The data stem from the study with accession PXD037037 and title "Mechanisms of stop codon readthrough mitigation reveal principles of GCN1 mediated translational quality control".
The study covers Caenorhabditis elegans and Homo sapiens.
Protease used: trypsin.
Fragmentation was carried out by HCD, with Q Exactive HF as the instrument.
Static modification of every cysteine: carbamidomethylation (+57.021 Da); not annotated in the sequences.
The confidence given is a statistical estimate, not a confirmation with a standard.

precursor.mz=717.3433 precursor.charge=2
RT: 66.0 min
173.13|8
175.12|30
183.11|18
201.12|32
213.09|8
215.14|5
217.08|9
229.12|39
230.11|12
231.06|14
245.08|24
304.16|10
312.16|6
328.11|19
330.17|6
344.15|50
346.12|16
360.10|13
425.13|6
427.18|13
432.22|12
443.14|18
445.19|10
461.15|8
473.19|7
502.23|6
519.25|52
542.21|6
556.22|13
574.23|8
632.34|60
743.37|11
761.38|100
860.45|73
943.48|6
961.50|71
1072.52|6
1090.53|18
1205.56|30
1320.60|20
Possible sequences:
  LDDETVELSQER: near certain
Mods: none
Theoretical neutral mass: 1432.6682 Da
Error: +2.7 ppm
Protein: Aminopeptidase-like protein AC3.5 (AC3.5, Q17405)
Species: Caenorhabditis elegans
Precursor neutral mass: 1432.672 Da
Ion assignments: y1 at 175.12, a2 at 201.12, internal DE-CO at 217.08, b2 at 229.12, internal DD at 231.06, internal DE at 245.08, y2 at 304.16, internal ETV-H2O at 312.16, internal DET-H2O at 328.11, internal ETV at 330.17, b3 at 344.15, internal DET at 346.12, internal DDE at 360.10, y3 at 432.22, a4 at 445.19, internal DDET at 461.15, b4 at 473.19, y4-NH3 at 502.23, y4 at 519.25, b5-H2O at 556.22, b5 at 574.23, y5 at 632.34, y6-H2O at 743.37, y6 at 761.38, y7 at 860.45, y8-H2O at 943.48, y8 at 961.50, y9-H2O at 1072.52, y9 at 1090.53, y10 at 1205.56, y11 at 1320.60